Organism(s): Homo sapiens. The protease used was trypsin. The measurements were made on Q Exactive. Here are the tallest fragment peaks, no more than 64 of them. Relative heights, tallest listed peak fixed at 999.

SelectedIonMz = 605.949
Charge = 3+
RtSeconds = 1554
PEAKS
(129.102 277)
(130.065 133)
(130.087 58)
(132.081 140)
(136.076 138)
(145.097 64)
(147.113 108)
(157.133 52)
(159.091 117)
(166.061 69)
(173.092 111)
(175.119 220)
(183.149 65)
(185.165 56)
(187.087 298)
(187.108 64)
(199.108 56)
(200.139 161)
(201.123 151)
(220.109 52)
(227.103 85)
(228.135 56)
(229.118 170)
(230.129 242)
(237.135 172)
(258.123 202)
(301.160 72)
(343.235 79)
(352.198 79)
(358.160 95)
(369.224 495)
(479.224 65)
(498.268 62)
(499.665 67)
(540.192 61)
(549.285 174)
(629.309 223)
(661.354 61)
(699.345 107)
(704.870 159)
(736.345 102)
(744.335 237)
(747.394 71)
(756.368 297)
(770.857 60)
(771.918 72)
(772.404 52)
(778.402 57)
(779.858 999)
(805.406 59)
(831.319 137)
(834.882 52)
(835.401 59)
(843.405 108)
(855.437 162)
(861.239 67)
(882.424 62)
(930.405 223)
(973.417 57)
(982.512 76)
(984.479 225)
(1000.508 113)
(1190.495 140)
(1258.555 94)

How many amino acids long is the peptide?
A total of 16 residues.

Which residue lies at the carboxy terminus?
Arginine, written R.

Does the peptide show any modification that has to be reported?
Yes. Present: carbamidomethylation on C9.

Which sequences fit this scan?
{"AWSGRPASC[Carbamidomethyl]VDMEPPR": "high, 99%"}

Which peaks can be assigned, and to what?
- y1, 175.119
- y3, 369.224
- y4, 498.268
- y5, 629.309
- y6, 744.335
- y7, 843.405
- y11, 1258.555
- y13^2, 736.345
- y14^2, 779.858
- b2, 258.123
- y3-NH3, 352.198
- y14-H2O^2, 770.857
- a2, 230.129
- SGR internal, 301.160
- imm. W, 159.091
Apparently also in the isolation window: VEEVGPYTYR, 2+, precursor 606.80. Ions: b2 229.118, b3 358.160, y5 699.345, y6 756.368, y7 855.437, y8 984.479